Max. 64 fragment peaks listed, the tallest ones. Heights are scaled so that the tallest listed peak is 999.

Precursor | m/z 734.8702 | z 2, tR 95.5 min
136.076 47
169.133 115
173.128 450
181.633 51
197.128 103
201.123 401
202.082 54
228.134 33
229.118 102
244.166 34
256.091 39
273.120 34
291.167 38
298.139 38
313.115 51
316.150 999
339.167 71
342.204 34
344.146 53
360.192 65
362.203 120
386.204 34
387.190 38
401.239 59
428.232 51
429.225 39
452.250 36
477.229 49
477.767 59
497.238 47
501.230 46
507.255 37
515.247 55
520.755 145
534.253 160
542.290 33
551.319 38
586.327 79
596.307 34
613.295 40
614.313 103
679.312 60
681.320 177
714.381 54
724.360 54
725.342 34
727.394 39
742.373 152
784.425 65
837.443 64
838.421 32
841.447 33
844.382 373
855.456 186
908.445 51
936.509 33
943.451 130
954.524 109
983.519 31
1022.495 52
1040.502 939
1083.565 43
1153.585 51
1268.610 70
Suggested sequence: SLDLPVYFGDAGSK [99%]
Calculated mass: 1467.7246 Da
Precursor error: +0.9 ppm
Share of listed intensity explained: 68%
Measured neutral mass: 1467.726 Da
Interpreted peaks: 136.08 (Imm-Y); 169.13 (internal PV-CO); 173.13 (a(2)); 197.13 (internal PV); 201.12 (b(2)); 229.12 (internal LD); 291.17 (y(3)); 298.14 (b(3)-H2O); 316.15 (b(3)); 342.20 (internal LDL); 360.19 (internal PVY); 362.20 (y(4)); 477.23 (y(5)); 520.76 (y(10)^2+); 534.25 (y(6)); 679.31 (internal PVYFGD); 681.32 (y(7)); 844.38 (y(8)); 943.45 (y(9)); 1022.50 (y(10)-H2O); 1040.50 (y(10)); 1153.59 (y(11)); 1268.61 (y(12))

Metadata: Sample species: Arabidopsis thaliana. The digest was prepared with trypsin. The instrument in this experiment was Orbitrap Fusion; ions were fragmented by HCD.